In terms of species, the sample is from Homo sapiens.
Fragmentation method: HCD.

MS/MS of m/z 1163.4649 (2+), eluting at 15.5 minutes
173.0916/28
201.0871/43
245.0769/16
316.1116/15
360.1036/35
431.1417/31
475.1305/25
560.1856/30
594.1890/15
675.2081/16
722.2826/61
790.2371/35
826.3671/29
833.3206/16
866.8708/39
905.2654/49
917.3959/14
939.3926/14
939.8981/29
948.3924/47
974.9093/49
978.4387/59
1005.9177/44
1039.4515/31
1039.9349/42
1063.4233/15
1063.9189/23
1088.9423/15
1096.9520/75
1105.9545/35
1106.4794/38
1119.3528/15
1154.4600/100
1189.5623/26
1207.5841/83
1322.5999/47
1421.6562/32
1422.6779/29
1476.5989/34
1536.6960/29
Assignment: AEDDEDDDVDTKKQKTDEDD (very high)
Modifications: none | Theoretical neutral mass: 2324.9252 Da | Intensity explained: 89% | Bonds covered: 17 of 19 | Organism: Homo sapiens | Residues the ladder does not order: A1-E2, T11-K12
Assigned peaks: 594.1890 y5 | 722.2826 y6 | 978.4387 y8 | 1207.5841 y10 | 1322.5999 y11 | 1421.6562 y12 | 1536.6960 y13 | 826.3671 y14++ | 948.3924 y16++ | 1005.9177 y17++ | 1063.4233 y18++ | 201.0871 b2 | 316.1116 b3 | 431.1417 b4 | 560.1856 b5 | 675.2081 b6 | 790.2371 b7 | 905.2654 b8 | 1119.3528 b10 | 1476.5989 b13 | 866.8708 b15++ | 917.3959 b16++ | 974.9093 b17++ | 1039.4515 b18++ | 1096.9520 b19++ | 360.1036 y3-H2O | 475.1305 y4-H2O | 833.3206 y7-NH3 | 1189.5623 y10-H2O | 939.3926 y16-H2O++ | 939.8981 y16-NH3++ | 173.0916 a2 | 1154.4600 precursor-H2O++ | 245.0769 int(ED) | 1063.9189 y18++ M+1